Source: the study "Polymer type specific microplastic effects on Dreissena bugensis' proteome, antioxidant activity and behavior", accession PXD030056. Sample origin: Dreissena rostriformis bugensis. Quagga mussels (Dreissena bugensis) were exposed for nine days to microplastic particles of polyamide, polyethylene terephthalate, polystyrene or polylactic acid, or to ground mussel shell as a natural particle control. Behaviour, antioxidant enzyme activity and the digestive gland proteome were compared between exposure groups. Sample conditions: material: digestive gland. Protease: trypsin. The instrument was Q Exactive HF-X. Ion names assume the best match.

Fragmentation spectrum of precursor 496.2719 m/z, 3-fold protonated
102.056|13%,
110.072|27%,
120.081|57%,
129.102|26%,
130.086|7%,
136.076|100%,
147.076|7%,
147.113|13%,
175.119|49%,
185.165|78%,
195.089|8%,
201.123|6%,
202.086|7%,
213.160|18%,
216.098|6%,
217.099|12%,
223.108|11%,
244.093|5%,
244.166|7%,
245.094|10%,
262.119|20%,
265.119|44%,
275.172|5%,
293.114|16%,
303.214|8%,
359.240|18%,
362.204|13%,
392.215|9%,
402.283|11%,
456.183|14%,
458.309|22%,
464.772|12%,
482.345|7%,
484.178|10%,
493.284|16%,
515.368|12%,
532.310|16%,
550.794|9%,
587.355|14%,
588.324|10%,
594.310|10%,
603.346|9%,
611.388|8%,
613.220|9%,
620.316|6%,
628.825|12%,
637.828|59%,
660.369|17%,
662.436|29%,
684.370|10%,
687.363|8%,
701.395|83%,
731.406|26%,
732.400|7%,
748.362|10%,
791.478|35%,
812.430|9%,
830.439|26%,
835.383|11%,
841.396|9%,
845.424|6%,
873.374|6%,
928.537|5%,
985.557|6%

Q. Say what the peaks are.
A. 185.17 -> a2, 637.83 -> y11++, 120.08 -> imm. F, 175.12 -> y1, 791.48 -> y6, 662.44 -> y5, 110.07 -> imm. H, 213.16 -> b2, 493.28 -> y8++, 102.06 -> imm. E, 464.77 -> y7++, 515.37 -> y4, 628.83 -> y11-H2O++, 402.28 -> y3, 594.31 -> y10++, 550.79 -> y9++, 303.21 -> y2, 687.36 -> y12++, 985.56 -> y8, 928.54 -> y7

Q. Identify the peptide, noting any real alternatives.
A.
#1 LVSSDGHEFIVKR	0.99
Another precursor seems to contribute: FNAGAGLSAGK (2+), giving 147.11 -> y1, 262.12 -> b2, 275.17 -> y3, 362.20 -> y4, 532.31 -> y6, 603.35 -> y7, 660.37 -> y8, 731.41 -> y9